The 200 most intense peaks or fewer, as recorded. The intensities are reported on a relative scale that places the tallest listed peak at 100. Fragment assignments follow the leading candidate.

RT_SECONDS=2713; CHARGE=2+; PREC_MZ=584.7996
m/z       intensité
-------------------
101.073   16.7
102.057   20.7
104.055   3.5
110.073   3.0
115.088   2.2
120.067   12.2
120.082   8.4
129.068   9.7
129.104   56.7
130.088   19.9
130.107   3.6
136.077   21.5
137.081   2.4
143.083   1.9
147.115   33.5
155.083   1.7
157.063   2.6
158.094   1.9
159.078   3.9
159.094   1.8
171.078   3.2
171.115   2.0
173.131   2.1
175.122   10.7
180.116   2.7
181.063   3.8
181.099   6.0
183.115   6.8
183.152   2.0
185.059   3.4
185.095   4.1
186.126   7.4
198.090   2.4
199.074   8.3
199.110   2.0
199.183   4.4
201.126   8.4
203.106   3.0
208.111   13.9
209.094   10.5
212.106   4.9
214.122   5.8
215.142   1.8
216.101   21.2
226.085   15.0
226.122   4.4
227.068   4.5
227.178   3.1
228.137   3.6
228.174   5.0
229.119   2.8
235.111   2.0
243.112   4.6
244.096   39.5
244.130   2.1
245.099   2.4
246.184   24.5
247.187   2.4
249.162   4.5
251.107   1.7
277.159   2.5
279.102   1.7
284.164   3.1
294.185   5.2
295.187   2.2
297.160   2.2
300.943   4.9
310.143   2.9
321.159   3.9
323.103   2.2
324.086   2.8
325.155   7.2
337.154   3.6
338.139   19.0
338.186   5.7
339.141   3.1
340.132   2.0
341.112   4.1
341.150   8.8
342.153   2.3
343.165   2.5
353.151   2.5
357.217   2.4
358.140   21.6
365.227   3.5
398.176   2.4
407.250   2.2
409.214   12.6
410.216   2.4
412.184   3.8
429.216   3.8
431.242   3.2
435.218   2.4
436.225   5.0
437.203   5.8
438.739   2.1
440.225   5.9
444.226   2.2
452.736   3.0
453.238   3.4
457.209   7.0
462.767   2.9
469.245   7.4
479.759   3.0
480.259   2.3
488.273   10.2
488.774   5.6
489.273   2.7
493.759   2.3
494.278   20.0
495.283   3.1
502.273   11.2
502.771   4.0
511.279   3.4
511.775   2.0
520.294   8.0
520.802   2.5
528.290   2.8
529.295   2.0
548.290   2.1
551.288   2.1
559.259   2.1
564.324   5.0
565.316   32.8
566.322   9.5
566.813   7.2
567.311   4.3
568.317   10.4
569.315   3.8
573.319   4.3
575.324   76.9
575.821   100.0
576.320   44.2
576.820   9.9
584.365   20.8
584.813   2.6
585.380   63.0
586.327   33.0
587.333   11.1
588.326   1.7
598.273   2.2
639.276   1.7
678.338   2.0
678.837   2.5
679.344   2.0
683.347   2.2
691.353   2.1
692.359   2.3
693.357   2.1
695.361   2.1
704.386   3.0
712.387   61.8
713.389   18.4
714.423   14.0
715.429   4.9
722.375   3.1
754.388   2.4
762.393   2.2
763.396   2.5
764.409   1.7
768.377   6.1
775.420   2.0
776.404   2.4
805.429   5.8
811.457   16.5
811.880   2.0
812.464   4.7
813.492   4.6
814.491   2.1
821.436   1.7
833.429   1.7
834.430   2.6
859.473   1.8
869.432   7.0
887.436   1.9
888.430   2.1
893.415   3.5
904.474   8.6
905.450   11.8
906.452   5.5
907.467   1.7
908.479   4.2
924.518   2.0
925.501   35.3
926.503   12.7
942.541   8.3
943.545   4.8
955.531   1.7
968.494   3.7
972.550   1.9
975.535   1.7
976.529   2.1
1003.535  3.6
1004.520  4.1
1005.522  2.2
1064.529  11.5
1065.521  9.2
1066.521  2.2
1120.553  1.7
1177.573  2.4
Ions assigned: imm E (102.057), imm F (120.082), imm Y (136.077), imm Y iso1 (137.081), y1-NH3 (158.094), y1 (175.122), a2 (216.101), b2-H2O (226.085), b2-NH3 (227.068), internal AGV (228.137), b2 (244.096), b2 iso1 (245.099), y2-NH3 (321.159), internal ENV-H2O (325.155), y2 (338.186), b3-H2O (340.132), b3-NH3 (341.112), internal ENV (343.165), b3 (358.140), a4 (429.216), b4 (457.209), y4 (494.278), y4 iso1 (495.283), y5-NH3 (548.290), y5 (565.316), y5 iso1 (566.322), y6-NH3 (695.361), y6 (712.387), y6 iso1 (713.389), y7 (811.457), y7 iso1 (812.464), y8-NH3 (908.479), y8 (925.501), y8 iso1 (926.503)
ID: NENVFAGVYR
Match confidence: 99%
Monoisotopic mass: 1167.5673 Da | Bond coverage: 7 of 9 | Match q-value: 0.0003 | Order not shown by the fragments: N1-E2, G7-V8

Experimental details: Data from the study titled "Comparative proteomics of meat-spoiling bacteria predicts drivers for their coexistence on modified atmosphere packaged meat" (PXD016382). Experimental condition: material: bacterial cells; medium: meat simulation medium; time: exponential growth phase. For digestion, trypsin was used. Mass spectrometer: Q Exactive HF-X. Fragmentation method: HCD.